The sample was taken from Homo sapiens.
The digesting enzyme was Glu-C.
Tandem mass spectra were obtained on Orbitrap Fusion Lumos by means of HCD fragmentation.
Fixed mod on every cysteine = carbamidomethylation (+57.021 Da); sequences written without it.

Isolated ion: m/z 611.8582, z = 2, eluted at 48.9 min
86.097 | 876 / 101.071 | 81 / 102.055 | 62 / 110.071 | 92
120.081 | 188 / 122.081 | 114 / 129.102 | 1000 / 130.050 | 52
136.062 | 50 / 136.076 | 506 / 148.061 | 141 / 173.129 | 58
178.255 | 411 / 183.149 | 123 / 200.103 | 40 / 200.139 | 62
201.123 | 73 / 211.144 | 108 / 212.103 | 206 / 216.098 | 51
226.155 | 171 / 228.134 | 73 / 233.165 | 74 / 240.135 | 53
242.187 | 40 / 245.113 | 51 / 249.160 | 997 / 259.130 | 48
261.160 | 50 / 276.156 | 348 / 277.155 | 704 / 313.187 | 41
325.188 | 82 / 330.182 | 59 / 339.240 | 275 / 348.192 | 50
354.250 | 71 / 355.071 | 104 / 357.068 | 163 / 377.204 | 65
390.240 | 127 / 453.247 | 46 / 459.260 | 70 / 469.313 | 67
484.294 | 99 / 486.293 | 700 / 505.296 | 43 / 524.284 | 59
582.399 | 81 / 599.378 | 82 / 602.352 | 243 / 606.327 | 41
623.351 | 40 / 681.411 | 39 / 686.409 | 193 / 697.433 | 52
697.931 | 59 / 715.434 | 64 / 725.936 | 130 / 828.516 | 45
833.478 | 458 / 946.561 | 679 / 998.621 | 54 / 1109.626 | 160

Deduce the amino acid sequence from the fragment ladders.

For the precursor at m/z 611.8582 in charge state 2+, the neutral mass is 1221.702 Da.

y ladder, starting at 19.018 for water plus a proton, read from the C-terminus:
y1 148.061: +129.043 = E
y2 276.156: +128.095 = K
y4 486.293: +210.137 = a gap that could be L/I + P
y5 599.378: +113.085 = L/I
y6 686.409: +87.031 = S
y7 833.478: +147.069 = F
y8 946.561: +113.083 = L/I
y9 1109.626: +163.065 = Y
Intact peptide (MH+) less the final y ion: 113.08 = L/I

In the b series, reading runs from the N-terminus and begins at a proton (1.007):
b2 277.155: +276.148 = a gap that could be L/I + Y
b3 390.240: +113.085 = L/I

So far the sequence reads LYLFSL[210.137]KE, with masses in place of the unread parts. L = Leu or Ile.

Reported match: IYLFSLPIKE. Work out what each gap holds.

210.137: PI, 210.137 by calculation
Peptide mass: 1221.701 Da (calculated).

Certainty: 99%
Fragment assignments:
mz,ion
249.160,a2
86.097,immonium L/I
277.155,b2
486.293,y4
946.561,y8
136.076,immonium Y
833.478,y7
276.156,y2
339.240,PIK internal
686.409,y6
120.081,immonium F
1109.626,y9
148.061,y1
390.240,b3
183.149,LP-CO internal
211.144,LP internal
599.378,y5
233.165,LF-CO internal
201.123,SL internal
102.055,immonium E
330.182,LFS-H2O internal
173.129,SL-CO internal
130.050,y1-H2O
261.160,LF internal
348.192,LFS internal
259.130,y2-NH3
606.327,b5-H2O
242.187,IK internal